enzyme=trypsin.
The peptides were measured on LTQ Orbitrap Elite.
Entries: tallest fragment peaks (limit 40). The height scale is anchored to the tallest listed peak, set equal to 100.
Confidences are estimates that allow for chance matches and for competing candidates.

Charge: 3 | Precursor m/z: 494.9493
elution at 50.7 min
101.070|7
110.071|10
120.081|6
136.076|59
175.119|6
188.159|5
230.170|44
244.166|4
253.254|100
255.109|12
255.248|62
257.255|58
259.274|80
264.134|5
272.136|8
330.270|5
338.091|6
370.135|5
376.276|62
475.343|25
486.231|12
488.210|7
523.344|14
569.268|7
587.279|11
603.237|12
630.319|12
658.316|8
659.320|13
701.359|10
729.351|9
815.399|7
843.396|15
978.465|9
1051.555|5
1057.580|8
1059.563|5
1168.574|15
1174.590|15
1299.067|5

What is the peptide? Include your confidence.
DRDTDK(tmt)FK(tmt) (confidence 0.99)

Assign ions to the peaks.
120.081 imm. F
230.170 cleaved tag
255.109 b2-NH3
272.136 b2
370.135 b3-NH3
376.276 y1
488.210 b4
523.344 y2
603.237 b5